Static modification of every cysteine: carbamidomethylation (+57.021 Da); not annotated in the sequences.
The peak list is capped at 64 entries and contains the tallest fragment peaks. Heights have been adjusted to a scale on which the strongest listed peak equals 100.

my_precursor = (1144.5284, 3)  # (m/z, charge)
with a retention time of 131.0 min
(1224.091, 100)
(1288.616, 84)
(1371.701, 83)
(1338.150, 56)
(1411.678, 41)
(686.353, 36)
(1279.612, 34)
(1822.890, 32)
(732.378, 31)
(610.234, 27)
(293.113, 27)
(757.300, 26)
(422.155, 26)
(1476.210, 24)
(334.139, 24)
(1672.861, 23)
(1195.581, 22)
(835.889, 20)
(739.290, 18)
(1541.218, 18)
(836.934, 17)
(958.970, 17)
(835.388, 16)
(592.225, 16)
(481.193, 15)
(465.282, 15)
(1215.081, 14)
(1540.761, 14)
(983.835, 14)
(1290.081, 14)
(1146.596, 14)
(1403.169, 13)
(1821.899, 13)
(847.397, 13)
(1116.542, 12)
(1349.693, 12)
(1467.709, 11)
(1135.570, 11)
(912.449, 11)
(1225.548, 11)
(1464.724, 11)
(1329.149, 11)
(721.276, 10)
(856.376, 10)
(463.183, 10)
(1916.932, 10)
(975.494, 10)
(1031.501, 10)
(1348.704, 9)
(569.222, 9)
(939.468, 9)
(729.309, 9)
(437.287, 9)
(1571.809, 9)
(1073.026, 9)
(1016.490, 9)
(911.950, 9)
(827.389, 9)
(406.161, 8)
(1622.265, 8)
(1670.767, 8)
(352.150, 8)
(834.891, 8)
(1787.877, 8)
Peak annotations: [(732.378, "y5"), (847.397, "y6 +D"), (975.494, "y7 +K"), (1371.701, "y11"), (686.353, "y11^2"), (1571.809, "y13 +SL"), (1672.861, "y14 +T"), (836.934, "y14^2"), (1787.877, "y15 +D"), (1916.932, "y16 +E"), (958.970, "y16^2"), (1016.490, "y17^2 +D"), (1073.026, "y18^2 +L"), (1116.542, "y19^2 +S"), (1195.581, "y21^2 +TG"), (1224.091, "y22^2 +G"), (1288.616, "y23^2 +E"), (1338.150, "y24^2 +V"), (1411.678, "y25^2 +F"), (1476.210, "y26^2 +E"), (1622.265, "y28^2 +YE"), (352.150, "b3 +STY"), (481.193, "b4 +E"), (610.234, "b5 +E"), (757.300, "b6 +F"), (856.376, "b7 +V"), (1215.081, "y22-18^2"), (1279.612, "y23-18^2"), (1329.149, "y24-18^2"), (1403.169, "y25-17^2"), (334.139, "b3-18"), (463.183, "b4-18"), (592.225, "b5-18"), (739.290, "b6-18"), (729.309, "a6"), (293.113, "int YE"), (406.161, "int EEF"), (422.155, "int YEE"), (569.222, "int YEEF")]
Possible peptides:
  STYEEFVEGTGSLDEDTSLPEGLKDWNKER - 0.99
Chemical formula: C148H223N37O57
Precursor mass error: -1.6 ppm
Explained intensity: 74%
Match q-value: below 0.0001
Protein match: Mitochondrial inner membrane m-AAA protease component AFG3L2 (AFG3L2, Q9Y4W6)
Position in protein: 754-783
Precursor neutral mass: 3430.563 Da
Residues the ladder does not order: S1-T2, T10-G11, S18-L19, P20-L23, W26-R30

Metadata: The study covers Homo sapiens and Mus musculus. Protein digestion was performed with trypsin. Source instrument: Q Exactive.